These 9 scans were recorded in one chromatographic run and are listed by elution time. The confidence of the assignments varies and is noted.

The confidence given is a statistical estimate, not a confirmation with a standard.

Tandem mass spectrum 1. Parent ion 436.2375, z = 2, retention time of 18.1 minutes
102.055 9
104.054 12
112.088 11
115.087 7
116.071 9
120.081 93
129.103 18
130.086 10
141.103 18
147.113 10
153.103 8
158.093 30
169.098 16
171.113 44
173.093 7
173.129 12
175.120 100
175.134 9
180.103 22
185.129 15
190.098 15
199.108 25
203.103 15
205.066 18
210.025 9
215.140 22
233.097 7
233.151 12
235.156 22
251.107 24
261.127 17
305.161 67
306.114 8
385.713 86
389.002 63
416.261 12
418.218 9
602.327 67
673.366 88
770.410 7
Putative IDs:
1) TPAGELQR	0.99
Modifications: none
Chemical formula: C36H62N12O13
Labelled peaks:
Imm-E	102.06
Imm-R-NH3	112.09
internal PA-CO	141.10
y1-NH3	158.09
internal PA	169.10
a2	171.11
y1	175.12
b2	199.11
y7^2	385.71
y3	416.26
y5	602.33
y6	673.37
y7	770.41

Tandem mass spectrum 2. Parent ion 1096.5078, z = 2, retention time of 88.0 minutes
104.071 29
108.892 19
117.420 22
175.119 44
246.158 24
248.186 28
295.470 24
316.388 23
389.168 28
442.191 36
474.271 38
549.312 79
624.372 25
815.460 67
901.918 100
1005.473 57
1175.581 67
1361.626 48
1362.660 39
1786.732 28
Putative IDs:
1) VSDSPSQEGEGLDDTSLDLAR via the M+1 peak	0.90
Modifications: none
Chemical formula: C88H143N25O40
Labelled peaks:
y1	175.12
y2	246.16
b4	389.17
internal PSQE	442.19
y4	474.27
y17^2	901.92
y9	1005.47
y11	1175.58

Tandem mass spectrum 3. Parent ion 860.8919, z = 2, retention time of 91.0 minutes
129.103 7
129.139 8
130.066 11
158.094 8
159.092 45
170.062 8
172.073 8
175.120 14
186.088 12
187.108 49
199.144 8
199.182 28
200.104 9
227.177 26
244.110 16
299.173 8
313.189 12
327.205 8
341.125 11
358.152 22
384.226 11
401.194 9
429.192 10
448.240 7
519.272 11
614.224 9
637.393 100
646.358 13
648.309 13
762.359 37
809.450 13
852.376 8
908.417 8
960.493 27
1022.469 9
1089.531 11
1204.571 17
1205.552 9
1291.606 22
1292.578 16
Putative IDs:
1) WGNASDEVVNEAC(cam)LR via the M+1 peak	0.99
Modifications: carbamidomethylation on C13
Chemical formula: C71H110N22O26S
Labelled peaks:
y1-NH3	158.09
Imm-W	159.09
internal GN	172.07
y1	175.12
internal NA	186.09
internal VV	199.14
b2	244.11
internal VVN	313.19
b3-NH3	341.13
b3	358.15
a4	401.19
b4	429.19
y3	448.24
y4	519.27
b6-NH3	614.22
y5	648.31
y6	762.36
y8	960.49
y9	1089.53
y10	1204.57
y11	1291.61

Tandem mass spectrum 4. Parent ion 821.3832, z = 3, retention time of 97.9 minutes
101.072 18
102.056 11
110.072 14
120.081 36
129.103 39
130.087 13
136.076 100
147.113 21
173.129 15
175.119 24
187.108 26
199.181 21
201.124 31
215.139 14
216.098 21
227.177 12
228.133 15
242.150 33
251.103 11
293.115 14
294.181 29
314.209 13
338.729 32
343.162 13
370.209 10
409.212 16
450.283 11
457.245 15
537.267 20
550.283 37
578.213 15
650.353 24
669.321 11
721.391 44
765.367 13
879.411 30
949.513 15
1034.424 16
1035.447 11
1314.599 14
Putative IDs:
1) IQQSPDYSDISDYEVALQDFK via the M+1 peak	0.99
Modifications: none
Chemical formula: C109H161N25O40
Labelled peaks:
Imm-Q	101.07
Imm-E	102.06
Imm-F	120.08
y1-H2O	129.10
y1-NH3	130.09
Imm-Y	136.08
y1	147.11
internal IS-CO	173.13
internal IS	201.12
internal QS	216.10
b2	242.15
internal YS	251.10
internal YE	293.12
y2	294.18
b3	370.21
y3	409.21
b4	457.25
y4	537.27
internal PDYSD	578.21
y5	650.35
b6	669.32
y6	721.39
y8	949.51

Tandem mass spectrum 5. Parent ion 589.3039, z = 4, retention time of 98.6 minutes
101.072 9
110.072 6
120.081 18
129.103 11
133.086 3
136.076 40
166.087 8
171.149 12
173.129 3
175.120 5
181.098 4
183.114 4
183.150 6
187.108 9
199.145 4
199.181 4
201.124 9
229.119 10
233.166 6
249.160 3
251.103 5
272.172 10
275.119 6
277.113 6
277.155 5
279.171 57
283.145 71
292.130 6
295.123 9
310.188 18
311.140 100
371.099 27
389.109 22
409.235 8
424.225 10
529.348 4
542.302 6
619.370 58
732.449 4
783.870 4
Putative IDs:
1) IDYQESLKQQGDQSIPIHPR via the M+2 peak	0.70
2) IDYQ(deam)ESLKQQGDQSIPIHPR via the M+1 peak	0.05
3) IDYQESLKQ(deam)QGDQSIPIHPR via the M+1 peak	0.05
4) IDYQESLKQQ(deam)GDQSIPIHPR via the M+1 peak	0.05
Labelled peaks (best match):
Imm-Q	101.07
Imm-H	110.07
Imm-Y	136.08
y1	175.12
a2	201.12
b2	229.12
y2	272.17
y5^2	310.19
y3	409.24
y5	619.37
y6	732.45

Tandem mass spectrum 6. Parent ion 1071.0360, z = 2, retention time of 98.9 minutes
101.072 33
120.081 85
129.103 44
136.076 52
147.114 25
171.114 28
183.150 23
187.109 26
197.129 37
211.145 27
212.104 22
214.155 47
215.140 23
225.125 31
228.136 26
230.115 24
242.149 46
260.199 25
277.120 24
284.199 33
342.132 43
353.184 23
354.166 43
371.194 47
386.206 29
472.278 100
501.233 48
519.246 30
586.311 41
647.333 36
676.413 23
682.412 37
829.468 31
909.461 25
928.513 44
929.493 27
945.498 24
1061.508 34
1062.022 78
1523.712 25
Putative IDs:
1) QLEFVDIQEEYVKDEQK via the M+1 peak	0.80
Labelled peaks:
a1	101.07
Imm-F	120.08
y1-H2O	129.10
Imm-Y	136.08
y1	147.11
a2	214.16
b2-NH3	225.13
b2	242.15
internal EF	277.12
b3-H2O	353.18
b3-NH3	354.17
b3	371.19
y3-H2O	386.21
b4-NH3	501.23
y4	519.25
y5	647.33
y7	909.46
p-H2O^2	1061.51
p-NH3^2	1062.02
y12	1523.71

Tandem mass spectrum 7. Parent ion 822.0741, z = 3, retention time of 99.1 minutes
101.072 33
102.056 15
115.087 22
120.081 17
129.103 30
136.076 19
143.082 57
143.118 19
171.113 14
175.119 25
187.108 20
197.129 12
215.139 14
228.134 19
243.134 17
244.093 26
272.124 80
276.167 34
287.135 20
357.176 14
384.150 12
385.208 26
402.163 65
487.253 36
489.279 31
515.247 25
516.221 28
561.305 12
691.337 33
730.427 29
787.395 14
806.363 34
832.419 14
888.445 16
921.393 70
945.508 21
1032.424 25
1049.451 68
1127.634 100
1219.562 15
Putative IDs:
1) AAEIYGLNILADGIQDDSDNVTR via the M+1 peak	0.99
Modifications: none
Chemical formula: C104H167N29O40
Labelled peaks:
Imm-Q	101.07
Imm-E	102.06
a2	115.09
Imm-Y	136.08
b2	143.08
internal GL-CO	143.12
internal GL	171.11
y1	175.12
internal EI-CO	215.14
internal LN	228.13
internal EI	243.13
internal QD	244.09
b3	272.12
y2	276.17
internal IQD	357.18
b4	385.21
y4	489.28
y9-H2O^2	516.22
y6	691.34
y7	806.36
b8	832.42
y8	921.39
b9	945.51
y9-NH3	1032.42
y9	1049.45
y11	1219.56

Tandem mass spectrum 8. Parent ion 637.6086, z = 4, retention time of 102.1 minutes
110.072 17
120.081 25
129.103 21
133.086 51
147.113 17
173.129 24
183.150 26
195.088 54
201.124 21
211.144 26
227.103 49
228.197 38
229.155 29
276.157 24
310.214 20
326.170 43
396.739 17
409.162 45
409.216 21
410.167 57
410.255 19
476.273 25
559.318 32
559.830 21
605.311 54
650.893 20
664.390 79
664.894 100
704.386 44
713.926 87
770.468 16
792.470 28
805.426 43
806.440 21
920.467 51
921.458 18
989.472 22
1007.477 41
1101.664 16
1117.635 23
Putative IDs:
1) GHKIEKVPEVPLVLSDTVESIEK via the M+1 peak	0.99
Modifications: none
Chemical formula: C114H192N28O37
Labelled peaks:
Imm-H	110.07
y1-H2O	129.10
y1	147.11
internal LS-CO	173.13
internal PL-CO	183.15
b2	195.09
internal LS	201.12
internal PL	211.14
internal PE	227.10
y2	276.16
internal VPL	310.21
internal VPE	326.17
b7^2	396.74
y4	476.27
b10^2	559.32
y5	605.31
b12^2	664.39
b12^2 M+1	664.89
y6	704.39
b13^2	713.93
b14^2	770.47
b7	792.47
y7	805.43
y8	920.47
y9-H2O	989.47
y9	1007.48
b10	1117.64

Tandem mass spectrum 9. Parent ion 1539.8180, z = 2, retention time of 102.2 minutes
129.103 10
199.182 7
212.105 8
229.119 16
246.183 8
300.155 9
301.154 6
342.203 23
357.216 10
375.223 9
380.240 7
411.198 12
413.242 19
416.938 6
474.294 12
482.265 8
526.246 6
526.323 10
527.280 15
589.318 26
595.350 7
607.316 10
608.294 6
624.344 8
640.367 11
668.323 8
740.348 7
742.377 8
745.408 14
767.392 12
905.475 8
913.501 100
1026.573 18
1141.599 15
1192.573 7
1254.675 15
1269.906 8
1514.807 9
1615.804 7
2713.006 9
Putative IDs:
1) LIDLANPNAQTIDALMQLDLPAGVDVEVK via the M+2 peak	0.85
Modifications: none
Chemical formula: C135H226N34O45S
Labelled peaks:
y1-H2O	129.10
a2	199.18
internal NP	212.11
internal ID	229.12
y2	246.18
internal DLA	300.16
b3	342.20
y3-H2O	357.22
y3	375.22
internal PNAQ	411.20
internal IDLA	413.24
y4	474.29
b5	526.32
y5	589.32
b6	640.37
y7	745.41
b9-NH3	905.48
y9	913.50
y10	1026.57
y11	1141.60
y12	1254.68

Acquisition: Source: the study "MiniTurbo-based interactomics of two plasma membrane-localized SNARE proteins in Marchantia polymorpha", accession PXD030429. Taxonomy: Marchantia polymorpha. The protease used was trypsin. The mass spectrometer used was Q Exactive, with HCD as the fragmentation method.